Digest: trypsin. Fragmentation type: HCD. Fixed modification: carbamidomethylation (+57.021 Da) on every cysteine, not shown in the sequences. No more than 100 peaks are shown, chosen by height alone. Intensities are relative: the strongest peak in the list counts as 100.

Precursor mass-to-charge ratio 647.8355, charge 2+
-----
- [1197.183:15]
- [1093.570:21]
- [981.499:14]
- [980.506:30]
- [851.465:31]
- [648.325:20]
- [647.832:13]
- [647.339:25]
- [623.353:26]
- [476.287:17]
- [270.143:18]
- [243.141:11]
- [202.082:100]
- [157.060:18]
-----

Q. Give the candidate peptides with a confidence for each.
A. SNIEDIFSNKK (99%)

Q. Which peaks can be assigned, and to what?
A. b2 = 202.082, y4 = 476.287, y5 = 623.353, parent²⁺ = 647.832, y7 = 851.465, y8 = 980.506

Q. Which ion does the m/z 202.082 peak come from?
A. At m/z 202.082 the ion is b2, which denotes the first 2 residues (SN), charge 1+.